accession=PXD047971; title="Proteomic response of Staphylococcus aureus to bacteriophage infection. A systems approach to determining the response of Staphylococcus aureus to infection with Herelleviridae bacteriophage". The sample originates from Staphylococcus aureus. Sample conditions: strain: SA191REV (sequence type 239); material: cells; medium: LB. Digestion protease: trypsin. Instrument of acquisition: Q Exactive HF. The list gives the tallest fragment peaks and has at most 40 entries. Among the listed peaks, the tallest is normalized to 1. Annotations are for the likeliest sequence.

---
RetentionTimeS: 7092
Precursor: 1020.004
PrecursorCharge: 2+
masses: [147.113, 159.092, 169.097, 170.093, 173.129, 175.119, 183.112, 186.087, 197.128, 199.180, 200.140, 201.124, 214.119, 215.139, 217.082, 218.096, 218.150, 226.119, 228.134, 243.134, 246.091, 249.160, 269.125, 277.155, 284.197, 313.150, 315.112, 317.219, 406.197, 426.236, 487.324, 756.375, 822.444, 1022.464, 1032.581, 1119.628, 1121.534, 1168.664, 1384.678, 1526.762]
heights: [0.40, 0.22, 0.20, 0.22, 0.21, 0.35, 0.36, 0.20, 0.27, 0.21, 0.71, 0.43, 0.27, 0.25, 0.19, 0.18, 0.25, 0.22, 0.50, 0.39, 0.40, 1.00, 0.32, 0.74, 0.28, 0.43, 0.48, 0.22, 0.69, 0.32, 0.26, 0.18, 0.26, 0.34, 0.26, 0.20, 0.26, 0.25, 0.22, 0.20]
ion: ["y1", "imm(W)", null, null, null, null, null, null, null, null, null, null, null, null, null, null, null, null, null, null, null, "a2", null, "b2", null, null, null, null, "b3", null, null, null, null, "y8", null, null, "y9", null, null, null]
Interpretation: YLEVWNLVFSEFNHNK, probability 90%
PTMs: none | Formula: C97H135N23O26 | Theoretical neutral mass: 2037.9949 Da | Matched intensity: 27% | Cleavages seen: 5 of 15 | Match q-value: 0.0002 | Protein match: Alanine--tRNA ligase (alaS, P67010) | Position in protein: 198-213 | Species: Staphylococcus aureus | Neutral mass: 2037.993 Da | Order not shown by the fragments: Y1-L2, V4-L7, F9-N15